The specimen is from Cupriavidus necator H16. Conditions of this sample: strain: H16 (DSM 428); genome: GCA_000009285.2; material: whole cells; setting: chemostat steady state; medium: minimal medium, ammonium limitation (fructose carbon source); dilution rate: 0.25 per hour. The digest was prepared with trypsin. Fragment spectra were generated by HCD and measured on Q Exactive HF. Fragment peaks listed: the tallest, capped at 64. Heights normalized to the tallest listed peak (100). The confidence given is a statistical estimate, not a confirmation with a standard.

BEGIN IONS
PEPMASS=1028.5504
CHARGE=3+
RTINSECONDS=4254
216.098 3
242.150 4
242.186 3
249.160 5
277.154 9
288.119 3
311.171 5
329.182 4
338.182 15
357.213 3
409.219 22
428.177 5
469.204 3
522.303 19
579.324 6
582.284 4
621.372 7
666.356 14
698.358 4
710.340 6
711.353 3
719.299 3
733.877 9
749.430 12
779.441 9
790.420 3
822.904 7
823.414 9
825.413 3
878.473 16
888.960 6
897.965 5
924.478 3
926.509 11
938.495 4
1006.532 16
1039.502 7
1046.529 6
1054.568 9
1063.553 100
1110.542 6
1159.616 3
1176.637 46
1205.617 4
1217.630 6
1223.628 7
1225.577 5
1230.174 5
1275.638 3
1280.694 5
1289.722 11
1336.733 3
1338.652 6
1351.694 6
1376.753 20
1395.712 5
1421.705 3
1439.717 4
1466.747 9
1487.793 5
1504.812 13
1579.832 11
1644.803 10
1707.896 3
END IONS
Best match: DLKPGAGGELQLTDAIQSLLGQEQVLAYR
Reliability: 99%
Alternatives: n/a
PTMs: none | Chemical formula: C135H223N37O45 | Theoretical neutral mass: 3082.6299 Da | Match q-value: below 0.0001 | Source protein: UTP--glucose-1-phosphate uridylyltransferase (galU, Q0K840) | Protein's organism: Cupriavidus necator | Order not fixed by the main ion series: D1-K3, P4-E9, Q11-T13, Y28-R29
Marked peaks: 338.182 (y2), 409.219 (y3), 522.303 (y4), 621.372 (y5), 749.430 (y6), 878.473 (y7), 1006.532 (y8), 1063.553 (y9), 1176.637 (y10), 1289.722 (y11), 1376.753 (y12), 1504.812 (y13), 357.213 (b3), 825.413 (b9), 938.495 (b10), 1280.694 (b13), 1395.712 (b14), 698.358 (b14 2+), 1466.747 (b15), 733.877 (b15 2+), 1579.832 (b16), 790.420 (b16 2+), 1707.896 (b17), 897.965 (b18 2+), 1046.529 (y9-NH3), 1159.616 (y10-NH3), 1487.793 (y13-NH3), 311.171 (b7-H2O 2+), 888.960 (b18-H2O 2+), 1223.628 (b24-NH3 2+), 216.098 (internal-QS), 242.150 (internal-LQ), 242.186 (internal-LK), 288.119 (internal-TDA), 329.182 (internal-IQS), 469.204 (internal-PGAGGE)
Likely also present: YLLPDVETM(+15.99)FLTPSDQYQFISGTFVR [z=3] - 277.154 (b2), 579.324 (y5), 666.356 (y6), 779.441 (y7), 926.509 (y8), 1054.568 (y9), 1217.630 (y10), 1225.577 (b10), 1439.717 (b12), 1644.803 (y14)